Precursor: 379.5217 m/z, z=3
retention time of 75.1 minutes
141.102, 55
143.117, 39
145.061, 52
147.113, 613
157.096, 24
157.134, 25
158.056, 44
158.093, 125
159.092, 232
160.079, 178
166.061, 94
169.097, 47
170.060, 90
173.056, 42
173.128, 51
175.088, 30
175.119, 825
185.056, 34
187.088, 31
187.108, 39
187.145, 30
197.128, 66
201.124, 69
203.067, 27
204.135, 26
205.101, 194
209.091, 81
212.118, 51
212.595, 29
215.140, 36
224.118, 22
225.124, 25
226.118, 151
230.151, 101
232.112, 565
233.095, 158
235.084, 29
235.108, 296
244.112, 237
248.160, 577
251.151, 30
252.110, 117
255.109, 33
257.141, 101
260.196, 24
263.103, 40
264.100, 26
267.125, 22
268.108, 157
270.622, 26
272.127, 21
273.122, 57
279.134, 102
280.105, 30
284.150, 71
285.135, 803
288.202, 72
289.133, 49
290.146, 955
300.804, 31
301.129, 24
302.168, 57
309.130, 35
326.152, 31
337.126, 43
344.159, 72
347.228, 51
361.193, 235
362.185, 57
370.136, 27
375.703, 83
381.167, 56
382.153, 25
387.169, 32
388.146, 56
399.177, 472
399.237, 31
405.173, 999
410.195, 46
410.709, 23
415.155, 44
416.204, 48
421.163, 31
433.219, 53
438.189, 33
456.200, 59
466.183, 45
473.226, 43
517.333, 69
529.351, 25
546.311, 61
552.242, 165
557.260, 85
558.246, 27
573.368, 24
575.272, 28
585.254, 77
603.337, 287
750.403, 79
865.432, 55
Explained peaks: y1 +R at 175.119, y2 +W at 361.193, y3 +K(cam) at 546.311, y4 +G at 603.337, y4(2+) at 302.168, y5 +F at 750.403, y5(2+) at 375.703, y6 +D at 865.432, y6(2+) at 433.219, b2 +DG at 173.056, b3 +V at 272.127, y1-NH3 at 158.093, a2 at 145.061, imm. W at 159.092
Ranked matches:
1. DGVDFGK(cam)WR 0.90
Chemical formula: C51H73N15O15
Calculated mass: 1135.5411 Da
Precursor error: +1.9 ppm
Explained intensity: 18%
Backbone bonds with an ion: 7 of 8
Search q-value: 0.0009
From protein: Fructose-bisphosphate aldolase B (Aldob, P00884)
Residues: 141-149
Organism: Rattus norvegicus
Neutral mass: 1135.543 Da
Stretches of unproven order: D1-G2

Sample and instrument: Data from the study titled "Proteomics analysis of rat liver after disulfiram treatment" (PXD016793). Biological source: Rattus norvegicus. Experimental condition: strain: Sprague-Dawley; material: liver; treatment: none (standard diet alone); dose: 0 mg/kg body weight; medium: standard diet; time: 12 weeks. Protein cleavage by trypsin. Spectra from Q Exactive, fragmentation method HCD.